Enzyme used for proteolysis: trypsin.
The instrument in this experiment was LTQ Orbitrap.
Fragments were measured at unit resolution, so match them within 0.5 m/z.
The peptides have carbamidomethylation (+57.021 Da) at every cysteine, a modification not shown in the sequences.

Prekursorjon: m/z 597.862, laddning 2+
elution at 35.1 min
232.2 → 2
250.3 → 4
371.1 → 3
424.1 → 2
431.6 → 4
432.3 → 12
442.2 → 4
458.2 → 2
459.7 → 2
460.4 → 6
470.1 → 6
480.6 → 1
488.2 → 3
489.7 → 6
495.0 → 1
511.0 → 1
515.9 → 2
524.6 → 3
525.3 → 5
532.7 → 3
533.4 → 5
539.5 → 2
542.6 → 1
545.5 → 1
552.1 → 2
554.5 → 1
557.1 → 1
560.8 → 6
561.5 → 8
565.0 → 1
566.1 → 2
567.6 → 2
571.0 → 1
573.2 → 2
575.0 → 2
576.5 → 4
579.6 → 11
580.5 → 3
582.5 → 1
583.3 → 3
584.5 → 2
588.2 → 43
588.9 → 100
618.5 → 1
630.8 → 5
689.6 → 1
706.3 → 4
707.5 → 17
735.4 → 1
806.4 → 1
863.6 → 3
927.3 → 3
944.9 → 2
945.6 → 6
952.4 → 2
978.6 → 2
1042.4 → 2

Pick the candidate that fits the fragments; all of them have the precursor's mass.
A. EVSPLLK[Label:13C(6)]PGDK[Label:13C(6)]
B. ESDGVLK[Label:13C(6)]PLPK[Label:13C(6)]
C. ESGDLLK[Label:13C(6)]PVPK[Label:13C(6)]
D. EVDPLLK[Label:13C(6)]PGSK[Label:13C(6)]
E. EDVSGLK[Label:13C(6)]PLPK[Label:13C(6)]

It is B, ESDGVLK[Label:13C(6)]PLPK[Label:13C(6)].

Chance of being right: 0.99
Peak annotations: 250.3 is y2, 371.1 is b4-18, 432.3 is y8^2, 460.4 is y4, 488.2 is b5, 533.4 is y10^2, 576.5 is y5-18, 583.3 is b6-18, 588.9 is precursor-18^2, 707.5 is y6, 863.6 is y8, 945.6 is b9